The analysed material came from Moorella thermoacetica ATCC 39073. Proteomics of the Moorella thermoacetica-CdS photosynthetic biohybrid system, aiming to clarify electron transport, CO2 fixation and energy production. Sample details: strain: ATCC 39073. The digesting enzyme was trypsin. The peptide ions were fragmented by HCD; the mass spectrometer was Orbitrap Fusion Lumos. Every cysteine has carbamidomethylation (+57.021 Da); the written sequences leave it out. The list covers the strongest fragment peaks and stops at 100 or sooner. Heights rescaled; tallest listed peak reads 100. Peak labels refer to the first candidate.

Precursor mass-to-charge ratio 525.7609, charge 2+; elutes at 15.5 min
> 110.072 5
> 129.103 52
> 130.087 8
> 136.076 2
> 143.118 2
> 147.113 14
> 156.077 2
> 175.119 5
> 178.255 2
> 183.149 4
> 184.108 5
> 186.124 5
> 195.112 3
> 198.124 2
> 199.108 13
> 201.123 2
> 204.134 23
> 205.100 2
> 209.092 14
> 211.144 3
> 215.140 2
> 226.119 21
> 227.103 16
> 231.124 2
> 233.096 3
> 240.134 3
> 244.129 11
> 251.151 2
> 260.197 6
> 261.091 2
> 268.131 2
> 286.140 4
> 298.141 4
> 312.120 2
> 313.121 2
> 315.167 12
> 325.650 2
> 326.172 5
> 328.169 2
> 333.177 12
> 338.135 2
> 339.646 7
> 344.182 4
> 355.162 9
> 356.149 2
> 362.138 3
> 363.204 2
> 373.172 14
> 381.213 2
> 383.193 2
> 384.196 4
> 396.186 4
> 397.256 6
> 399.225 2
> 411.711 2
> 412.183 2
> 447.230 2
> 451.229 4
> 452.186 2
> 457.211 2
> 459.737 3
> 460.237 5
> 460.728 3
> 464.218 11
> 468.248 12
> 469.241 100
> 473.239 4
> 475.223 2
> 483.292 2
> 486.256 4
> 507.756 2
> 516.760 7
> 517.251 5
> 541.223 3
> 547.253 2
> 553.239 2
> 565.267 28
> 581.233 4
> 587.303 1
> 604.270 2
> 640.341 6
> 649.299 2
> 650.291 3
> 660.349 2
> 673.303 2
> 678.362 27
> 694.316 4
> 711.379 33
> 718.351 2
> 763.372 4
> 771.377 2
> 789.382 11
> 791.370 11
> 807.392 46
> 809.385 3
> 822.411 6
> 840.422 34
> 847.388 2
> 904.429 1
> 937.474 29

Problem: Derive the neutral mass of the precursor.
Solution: The calculation (m/z − 1.00728) × 2 returns 1049.507 Da.

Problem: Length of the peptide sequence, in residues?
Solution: Its length is 9 residues.

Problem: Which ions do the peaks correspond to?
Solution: y1 = 147.113 | y2 = 204.134 | y3 = 333.177 | y4 = 464.218 | y5 = 565.267 | y7 = 807.392 | y8 2+ = 468.248 | b2 = 244.129 | b3 = 373.172 | b4 = 486.256 | b5 = 587.303 | b6 = 718.351 | b7 = 847.388 | y1-H2O = 129.103 | y1-NH3 = 130.087 | y2-H2O = 186.124 | y3-H2O = 315.167 | y5-H2O = 547.253 | y7-H2O = 789.382 | y8-NH3 2+ = 459.737 | b2-H2O = 226.119 | b2-NH3 = 227.103 | b3-H2O = 355.162 | b3-NH3 = 356.149 | precursor-H2O 2+ = 516.760 | precursor-NH3 2+ = 517.251 | internal ELT-H2O = 326.172 | internal ELT = 344.182 | internal TME = 362.138 | internal ELTM = 475.223

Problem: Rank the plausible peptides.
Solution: DKELTMEGK
Probability: 0.99

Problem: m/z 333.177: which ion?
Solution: m/z 333.177 represents y3, namely the last 3 residues (EGK), charge 1+.

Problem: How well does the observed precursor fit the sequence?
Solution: The theoretical value, m/z 525.7604, yields a relative error of +0.9 ppm.